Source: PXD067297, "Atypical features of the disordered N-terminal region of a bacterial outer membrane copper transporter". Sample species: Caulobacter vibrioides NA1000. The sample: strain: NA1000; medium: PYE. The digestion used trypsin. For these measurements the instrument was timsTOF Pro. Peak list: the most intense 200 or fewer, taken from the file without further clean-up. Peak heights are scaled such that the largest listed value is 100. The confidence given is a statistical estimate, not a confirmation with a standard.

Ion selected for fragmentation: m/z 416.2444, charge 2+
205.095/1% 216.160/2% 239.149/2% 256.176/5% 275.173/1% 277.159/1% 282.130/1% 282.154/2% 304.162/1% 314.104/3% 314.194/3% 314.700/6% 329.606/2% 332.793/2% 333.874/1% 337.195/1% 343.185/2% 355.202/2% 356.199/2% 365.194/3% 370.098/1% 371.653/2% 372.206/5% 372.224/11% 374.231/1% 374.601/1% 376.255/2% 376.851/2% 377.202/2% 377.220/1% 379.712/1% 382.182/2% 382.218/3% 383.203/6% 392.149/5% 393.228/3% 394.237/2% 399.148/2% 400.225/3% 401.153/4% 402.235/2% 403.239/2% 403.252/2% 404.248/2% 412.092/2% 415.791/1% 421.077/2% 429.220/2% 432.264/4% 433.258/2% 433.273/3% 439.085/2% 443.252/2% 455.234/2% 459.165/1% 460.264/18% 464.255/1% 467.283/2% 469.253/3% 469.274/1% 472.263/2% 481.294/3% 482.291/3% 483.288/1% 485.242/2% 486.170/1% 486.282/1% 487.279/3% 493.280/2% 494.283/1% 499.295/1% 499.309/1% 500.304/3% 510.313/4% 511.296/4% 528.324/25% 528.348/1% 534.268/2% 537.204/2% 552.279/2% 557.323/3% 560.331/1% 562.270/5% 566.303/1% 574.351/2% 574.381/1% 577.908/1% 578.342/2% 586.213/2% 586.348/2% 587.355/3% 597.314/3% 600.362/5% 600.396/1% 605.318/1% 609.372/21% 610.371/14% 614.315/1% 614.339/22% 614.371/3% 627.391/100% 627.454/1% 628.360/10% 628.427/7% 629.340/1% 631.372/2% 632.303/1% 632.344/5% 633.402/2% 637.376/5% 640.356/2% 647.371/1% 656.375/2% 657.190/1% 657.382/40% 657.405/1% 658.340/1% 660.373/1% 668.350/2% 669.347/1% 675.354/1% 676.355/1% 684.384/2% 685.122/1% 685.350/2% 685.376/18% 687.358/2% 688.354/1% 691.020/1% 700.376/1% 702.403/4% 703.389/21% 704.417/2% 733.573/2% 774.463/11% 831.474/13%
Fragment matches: b2 = 205.095, internal-VR = 256.176, y3 = 275.173, b3 = 304.162, y6^2+ = 314.194, b7^2+ = 343.185, y4-17 = 355.202, y4 = 372.224, internal-RPGA = 382.218, b4 = 460.264, y5-17 = 511.296, y5 = 528.324, b5 = 557.323, a6 = 586.348, b6-17 = 597.314, b6 = 614.339, y6 = 627.391, a7 = 657.382, b7-17 = 668.350, b7 = 685.376, y7 = 774.463
Shortlist:
- GFVRPGAK, 99%
Mass error: -2.4 ppm
Cleavages seen: 7 of 7
Protein match: 33 kDa chaperonin (hslO, B8GYL6)
Residues whose order the peaks leave open: none